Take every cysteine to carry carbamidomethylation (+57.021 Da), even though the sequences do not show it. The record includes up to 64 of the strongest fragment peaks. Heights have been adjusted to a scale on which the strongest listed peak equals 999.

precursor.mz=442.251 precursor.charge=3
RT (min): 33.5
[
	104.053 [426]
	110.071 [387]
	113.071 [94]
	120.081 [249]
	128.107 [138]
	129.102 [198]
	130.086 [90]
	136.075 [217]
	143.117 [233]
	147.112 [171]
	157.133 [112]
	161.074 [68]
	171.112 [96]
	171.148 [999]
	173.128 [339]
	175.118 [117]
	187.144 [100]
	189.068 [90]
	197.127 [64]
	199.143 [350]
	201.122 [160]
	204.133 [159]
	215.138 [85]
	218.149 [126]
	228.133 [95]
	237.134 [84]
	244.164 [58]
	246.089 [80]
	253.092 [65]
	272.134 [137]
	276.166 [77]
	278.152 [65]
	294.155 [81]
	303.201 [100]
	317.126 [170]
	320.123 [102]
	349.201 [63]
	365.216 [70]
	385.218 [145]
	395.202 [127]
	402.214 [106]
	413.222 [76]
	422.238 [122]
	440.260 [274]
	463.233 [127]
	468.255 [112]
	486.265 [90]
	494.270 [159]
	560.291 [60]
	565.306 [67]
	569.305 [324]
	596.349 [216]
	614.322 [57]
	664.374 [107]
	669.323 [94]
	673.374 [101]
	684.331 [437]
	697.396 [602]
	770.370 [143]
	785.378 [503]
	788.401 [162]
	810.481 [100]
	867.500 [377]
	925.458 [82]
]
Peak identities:
* 147.112 = y1 +K
* 204.133 = y2 +G
* 303.201 = y3 +V
* 440.260 = y4 +H
* 596.349 = y6 +GV
* 697.396 = y7 +T
* 349.201 = y7++
* 810.481 = y8 +I
* 867.500 = y9 +G
* 199.143 = b2 +VV
* 129.102 = y1-H2O
* 130.086 = y1-NH3
* 171.148 = a2
* 228.133 = int. VAG
* 246.089 = int. GMG
* 294.155 = int. GVH
* 317.126 = int. AGMG
* 395.202 = int. TGVH
* 104.053 = immonium M
* 110.071 = immonium H
Leading candidate: VVAGMGITGVHVGK (99%)
Modifications: none | Formula: C58H101N17O16S | Theoretical neutral mass: 1323.7333 Da | Share of listed intensity explained: 46% | Bond coverage: 9 of 13 | Order taken from the database: A3-M5, G9-V10

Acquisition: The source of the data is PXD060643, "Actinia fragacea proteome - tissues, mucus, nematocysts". Sample origin: Actinia fragacea. Sample conditions: extract: SDT buffer protein extract, trypsin digest. Proteins were digested with trypsin. Mass spectrometer Q Exactive HF, fragmentation HCD.